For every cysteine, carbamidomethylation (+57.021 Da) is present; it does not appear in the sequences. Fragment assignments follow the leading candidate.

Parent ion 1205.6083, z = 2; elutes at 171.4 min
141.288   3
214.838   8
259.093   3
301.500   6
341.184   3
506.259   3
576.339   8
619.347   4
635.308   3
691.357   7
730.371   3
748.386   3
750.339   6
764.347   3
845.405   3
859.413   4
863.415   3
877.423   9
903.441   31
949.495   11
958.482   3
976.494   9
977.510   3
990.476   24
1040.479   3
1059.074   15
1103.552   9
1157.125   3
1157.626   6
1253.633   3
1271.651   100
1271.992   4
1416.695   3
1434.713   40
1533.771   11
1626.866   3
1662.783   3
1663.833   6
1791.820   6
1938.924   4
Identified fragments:
- internal EE, 259.093
- y_5, 576.339
- b_6, 619.347
- y_6, 691.357
- b_7-H2O, 730.371
- b_7, 748.386
- b_8-H2O, 859.413
- b_8, 877.423
- y_8, 903.441
- b_9-H2O, 958.482
- b_9, 976.494
- y_9, 990.476
- y_19-NH3^2, 1040.479
- y_10, 1103.552
- y_12-H2O, 1253.633
- y_12, 1271.651
- y_13-H2O, 1416.695
- y_13, 1434.713
- y_14, 1533.771
- y_17, 1938.924
Candidate peptides:
#1 LLSSAFEEVYPALSPDDQTSLK	0.99
Formula: C108H168N24O38
Calculated mass: 2409.1951 Da
Precursor mass error: +2.9 ppm
Explained intensity: 74%
Cleavages seen: 11 of 21
Species: Gallus gallus
Residues whose order the peaks leave open: L1-A5, P11-A12, P15-D16, Q18-K22

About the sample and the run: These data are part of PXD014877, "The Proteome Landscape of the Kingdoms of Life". Conditions of this sample: organism: Gallus gallus; fraction: high-pH fraction 7. The proteins had been digested by trypsin. Recorded with HCD fragmentation (instrument: Q Exactive).